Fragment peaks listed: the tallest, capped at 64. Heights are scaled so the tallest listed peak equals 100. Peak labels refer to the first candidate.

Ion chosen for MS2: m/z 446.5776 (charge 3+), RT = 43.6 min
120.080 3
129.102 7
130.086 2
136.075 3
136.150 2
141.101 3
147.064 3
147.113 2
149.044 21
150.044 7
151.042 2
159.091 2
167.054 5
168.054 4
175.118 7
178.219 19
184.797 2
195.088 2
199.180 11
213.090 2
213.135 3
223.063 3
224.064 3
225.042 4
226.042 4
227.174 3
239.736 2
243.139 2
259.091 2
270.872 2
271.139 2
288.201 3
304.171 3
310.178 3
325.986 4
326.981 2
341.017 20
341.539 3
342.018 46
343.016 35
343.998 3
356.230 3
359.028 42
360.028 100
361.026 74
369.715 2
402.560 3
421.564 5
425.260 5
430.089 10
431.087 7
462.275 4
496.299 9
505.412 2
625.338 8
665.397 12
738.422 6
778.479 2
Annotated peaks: y1 (175.118); y3²⁺ (213.135); b2 (259.091); y2 (288.201); y5-H2O²⁺ (304.171); y6²⁺ (369.715); y3 (425.260); y4 (496.299); y5 (625.338); y6 (738.422)
Possible peptides:
#1 EEVK(+114.04)LEAHIR - fairly confident, 90%
Bonds covered: 7 of 9
Neutral mass: 1336.711 Da

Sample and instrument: Sample source (organism): Homo sapiens. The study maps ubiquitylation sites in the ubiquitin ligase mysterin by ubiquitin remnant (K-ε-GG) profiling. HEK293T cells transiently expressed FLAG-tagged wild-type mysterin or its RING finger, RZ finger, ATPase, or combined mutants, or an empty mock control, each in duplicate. The sample: strain: HEK293T; material: cells; genotype: mysterin ATPase mutant (K2426A/K2775A) overexpression; extract: K-ε-GG ubiquitin remnant peptide enrichment. Proteolysis was carried out with trypsin. Setup: Orbitrap Fusion Lumos, HCD.